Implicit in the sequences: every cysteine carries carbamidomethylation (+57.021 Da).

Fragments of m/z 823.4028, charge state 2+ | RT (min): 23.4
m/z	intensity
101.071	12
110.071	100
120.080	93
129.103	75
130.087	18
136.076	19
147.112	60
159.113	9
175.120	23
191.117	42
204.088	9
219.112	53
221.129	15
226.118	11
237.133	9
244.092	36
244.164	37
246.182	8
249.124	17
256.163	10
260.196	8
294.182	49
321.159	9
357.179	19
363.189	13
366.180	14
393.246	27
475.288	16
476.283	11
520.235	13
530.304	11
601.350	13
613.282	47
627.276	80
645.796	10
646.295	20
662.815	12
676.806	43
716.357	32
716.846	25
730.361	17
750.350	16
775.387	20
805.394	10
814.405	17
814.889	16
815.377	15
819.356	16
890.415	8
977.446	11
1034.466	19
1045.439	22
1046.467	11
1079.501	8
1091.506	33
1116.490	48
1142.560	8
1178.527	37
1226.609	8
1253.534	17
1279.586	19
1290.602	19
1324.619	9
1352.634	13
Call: VDW[+31.9898]RETPEAHVFK
Estimated probability: 0.85
Close rivals: another sequence or form - 0.15
Modifications: dioxidation on W3 | Monoisotopic mass: 1644.7896 Da | Precursor error: +0.9 ppm | Matched intensity: 52% | Backbone bonds with an ion: 7 of 12 | Order taken from the database: V1-D2, W3-T6, P7-E8
Interpreted peaks:
  147.11 y1
  294.18 y2
  393.25 y3
  530.30 y4
  601.35 y5
  716.36 y11^2+
  819.36 b6
  1045.44 b8
  1116.49 b9
  1253.53 b10
  627.28 b10^2+
  1352.63 b11
  676.81 b11^2+
  750.35 b12^2+
  129.10 y1-H2O
  130.09 y1-NH3
  357.18 y6-NH3^2+
  1324.62 a11
  814.41 parent-H2O^2+
  814.89 parent-NH3^2+
  237.13 internal HV
  110.07 imm. H
  120.08 imm. F

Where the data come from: Species sampled: Arabidopsis thaliana. The study asks how heat stress changes the nuclear proteome of Arabidopsis seedlings. Nuclei were isolated from 15-day-old Col-0 seedlings at 22 °C, after 37 °C for 4 h or 24 h, and after 24 h recovery at 22 °C, with three biological replicates each, and analysed by label-free quantification. Sample details: strain: Col-0; material: seedling nuclei; time: 15-day-old seedlings; medium: MS medium with 1% sucrose; extract: nuclear protein extract. The proteins were cleaved with trypsin. Data acquired on Q Exactive Plus.